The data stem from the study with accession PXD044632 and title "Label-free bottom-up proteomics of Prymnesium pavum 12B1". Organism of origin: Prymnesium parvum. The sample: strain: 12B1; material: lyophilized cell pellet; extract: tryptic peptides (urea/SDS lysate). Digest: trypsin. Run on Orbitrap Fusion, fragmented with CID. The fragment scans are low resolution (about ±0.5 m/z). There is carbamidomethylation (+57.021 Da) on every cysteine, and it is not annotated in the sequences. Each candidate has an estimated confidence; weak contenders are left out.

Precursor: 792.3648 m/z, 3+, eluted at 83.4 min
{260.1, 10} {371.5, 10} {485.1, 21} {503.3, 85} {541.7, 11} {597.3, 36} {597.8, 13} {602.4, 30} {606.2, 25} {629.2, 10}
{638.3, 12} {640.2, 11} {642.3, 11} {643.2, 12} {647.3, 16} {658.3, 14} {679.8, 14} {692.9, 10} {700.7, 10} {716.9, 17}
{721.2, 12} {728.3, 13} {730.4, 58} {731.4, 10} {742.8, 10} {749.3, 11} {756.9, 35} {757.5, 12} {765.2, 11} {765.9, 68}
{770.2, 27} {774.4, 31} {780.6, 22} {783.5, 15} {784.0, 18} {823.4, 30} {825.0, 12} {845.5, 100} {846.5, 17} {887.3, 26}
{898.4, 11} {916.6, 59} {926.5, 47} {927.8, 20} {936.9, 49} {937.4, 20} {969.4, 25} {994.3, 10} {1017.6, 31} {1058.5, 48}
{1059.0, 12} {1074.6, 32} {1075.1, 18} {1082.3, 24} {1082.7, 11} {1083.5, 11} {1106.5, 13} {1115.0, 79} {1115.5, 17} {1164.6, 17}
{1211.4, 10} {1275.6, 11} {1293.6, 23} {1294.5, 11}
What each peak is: 260.1 (y2+), 485.1 (b10++ or y4-H2O+), 503.3 (y4+), 541.7 (b11++), 597.3 (b12-H2O++), 602.4 (y5+), 606.2 (b12++), 642.3 (b7+), 647.3 (y11++), 679.8 (b13++), 730.4 (y6+), 731.4 (y6+ iso1), 756.9 (b15-H2O++), 765.9 (b15++), 770.2 (b8+), 823.4 (b16++), 845.5 (y7+), 846.5 (y7+ iso1), 887.3 (b17++), 898.4 (b9+), 916.6 (y8+), 936.9 (b18++), 969.4 (b10+), 994.3 (b19++), 1017.6 (y9+), 1058.5 (b20++), 1082.3 (b11+), 1115.0 (b21++), 1164.6 (y10+), 1211.4 (b12+), 1293.6 (y11+), 1294.5 (y11+ iso1)
Call: AGGHFGDQQAIEM[Oxidation]TADQVDQLK
Match confidence: 99%
PTMs: oxidation on M13
Molecular formula: C99H155N29O37S
Theoretical neutral mass: 2374.0859 Da
Error: -5.6 ppm
Explained intensity: 67%
Backbone bonds with an ion: 15 of 21
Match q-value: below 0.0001
Protein: Alanine--tRNA ligase (AB1Y20_018732, A0AB34JSZ8)
Organism: Prymnesium parvum
Observed mass: 2374.073 Da